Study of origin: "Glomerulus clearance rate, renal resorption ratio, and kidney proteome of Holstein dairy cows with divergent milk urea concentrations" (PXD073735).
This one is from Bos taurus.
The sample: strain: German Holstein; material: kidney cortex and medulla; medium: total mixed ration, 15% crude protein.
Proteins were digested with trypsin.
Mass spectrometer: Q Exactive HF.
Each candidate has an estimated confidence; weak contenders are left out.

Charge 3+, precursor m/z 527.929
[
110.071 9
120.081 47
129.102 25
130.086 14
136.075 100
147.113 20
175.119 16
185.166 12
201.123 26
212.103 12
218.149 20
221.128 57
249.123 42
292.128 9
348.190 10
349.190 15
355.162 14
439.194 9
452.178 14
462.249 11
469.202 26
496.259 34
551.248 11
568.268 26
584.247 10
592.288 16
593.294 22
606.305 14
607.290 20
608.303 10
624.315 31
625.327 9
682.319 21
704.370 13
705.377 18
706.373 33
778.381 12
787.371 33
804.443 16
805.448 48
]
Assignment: NPEQVNLYQFMAK
Certainty: 0.99
Chemical formula: C71H108N18O21S; Share of listed intensity explained: 60%; Bond coverage: 10 of 12; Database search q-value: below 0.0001; From protein: Methionine--tRNA ligase, cytoplasmic (MARS1, Q2T9L8); Residues: 542-554; Species: Bos taurus
Identified fragments: y(1) at 147.11, y(2) at 218.15, y(3) at 349.19, y(4) at 496.26, y(5) at 624.32, y(6) at 787.37, b(2) at 212.10, b(4) at 469.20, b(5) at 568.27, b(6) at 682.32, y(1)-H2O at 129.10, y(1)-NH3 at 130.09, y(2)-NH3 at 201.12, y(5)-NH3 at 607.29, b(4)-NH3 at 452.18, b(5)-NH3 at 551.25, b(7)-NH3 at 778.38, int YQ at 292.13, int PEQ at 355.16, int YQF at 439.19, imm F at 120.08, imm Y at 136.08